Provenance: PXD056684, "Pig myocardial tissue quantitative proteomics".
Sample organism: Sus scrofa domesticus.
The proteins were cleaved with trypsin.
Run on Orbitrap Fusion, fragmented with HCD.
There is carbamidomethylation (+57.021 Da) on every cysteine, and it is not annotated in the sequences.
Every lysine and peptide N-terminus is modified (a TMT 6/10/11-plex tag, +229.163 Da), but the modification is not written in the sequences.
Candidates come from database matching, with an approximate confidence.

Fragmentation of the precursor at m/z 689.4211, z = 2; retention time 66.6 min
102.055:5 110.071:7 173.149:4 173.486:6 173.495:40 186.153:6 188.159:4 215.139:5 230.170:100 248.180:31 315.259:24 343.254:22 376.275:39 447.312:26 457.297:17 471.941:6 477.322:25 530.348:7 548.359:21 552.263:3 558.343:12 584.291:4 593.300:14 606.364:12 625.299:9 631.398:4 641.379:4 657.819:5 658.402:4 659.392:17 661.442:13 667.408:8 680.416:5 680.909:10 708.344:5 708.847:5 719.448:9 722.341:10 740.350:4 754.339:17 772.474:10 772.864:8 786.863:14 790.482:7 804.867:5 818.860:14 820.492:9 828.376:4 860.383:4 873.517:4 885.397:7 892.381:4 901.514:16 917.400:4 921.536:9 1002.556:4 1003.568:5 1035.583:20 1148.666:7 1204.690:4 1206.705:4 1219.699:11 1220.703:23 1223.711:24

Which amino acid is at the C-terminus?
The residue is lysine (K).

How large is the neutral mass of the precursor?
1376.828 Da, obtained as 2 × (m/z − 1.00728).

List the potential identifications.
#1 INTTLETK	near certain, 99%

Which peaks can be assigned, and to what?
immonium E (102.055), cleaved tag (230.170), a(1) (315.259), b(1) (343.254), y(1) (376.275), b(2) (457.297), y(2) (477.322), a(3) (530.348), b(3) (558.343), y(3) (606.364), a(4) (631.398), b(4)-H2O (641.379), b(4) (659.392), precursor-H2O^2 (680.416), precursor-NH3^2 (680.909), y(4) (719.448), b(5) (772.474), y(5) (820.492), a(6) (873.517), b(6) (901.514), y(6) (921.536), b(7) (1002.556), y(7) (1035.583)

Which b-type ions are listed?
b1, b2, b3, b4, b5, b6 and b7.

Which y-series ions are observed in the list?
y1, y2, y3, y4, y5, y6 and y7.

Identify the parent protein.
Myosin-7 (MYH7, P79293), residues 443 to 450; the same sequence is also encoded elsewhere (other genes: 5).